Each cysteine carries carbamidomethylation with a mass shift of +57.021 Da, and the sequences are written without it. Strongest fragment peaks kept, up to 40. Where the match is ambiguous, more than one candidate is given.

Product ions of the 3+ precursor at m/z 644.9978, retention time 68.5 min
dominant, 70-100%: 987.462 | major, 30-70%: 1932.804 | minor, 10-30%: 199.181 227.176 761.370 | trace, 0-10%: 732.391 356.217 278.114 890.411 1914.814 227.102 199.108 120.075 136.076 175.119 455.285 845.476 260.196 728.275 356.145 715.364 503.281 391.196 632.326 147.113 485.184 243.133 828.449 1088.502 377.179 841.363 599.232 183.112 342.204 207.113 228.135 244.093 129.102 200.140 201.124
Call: LLEVYNLTPEEENELK
Confidence: secure
Modified residues: none; Molecular formula: C86H137N19O31; Calculated mass: 1931.9728 Da; Precursor error: -0.6 ppm; Share of listed intensity explained: 81%; Source protein: Merozoite surface protein 1 (MSP1, Q8I0U8); Location: 828-843; Species: Plasmodium falciparum
Peak labels:
y1-18	129.102
imm. Y	136.076
y1	147.113
int TP	199.108
a2	199.181
int NL-28	200.140
int PE	227.102
b2	227.176
int NL	228.135
int LE	243.133
int EN	244.093
y2	260.196
int YN	278.114
int LEV	342.204
int PEE	356.145
b3	356.217
int VYN	377.179
int YNL	391.196
b4	455.285
int PEEE	485.184
y4	503.281
int PEEEN	599.232
y5	632.326
b6-17	715.364
int PEEENE	728.275
b6	732.391
y6	761.370
b7-17	828.449
b7	845.476
y7	890.411
y8	987.462
y9	1088.502

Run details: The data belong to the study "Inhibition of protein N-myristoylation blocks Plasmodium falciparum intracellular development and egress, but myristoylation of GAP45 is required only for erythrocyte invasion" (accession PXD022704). Sample source (organism): Plasmodium falciparum 3D7. Saponin-lysed parasites; YnMyr-labelled proteins clicked to AzTB biotin, neutravidin-enriched, reduced, alkylated, on-bead trypsin digested, StageTip desalted; nanoLC C18 50 cm, Q Exactive DDA HCD, label-free quantification. Sample conditions: strain: 3D7; material: schizont-stage parasites (saponin-lysed infected erythrocytes); treatment: vehicle (DMSO); time: 11 hours labelling, 34 to 45 hours post-invasion; medium: RPMI 1640 with Albumax II; extract: YnMyr-labelled proteins, neutravidin enriched. Digestion of the proteins employed trypsin. The mass spectrometer was Q Exactive.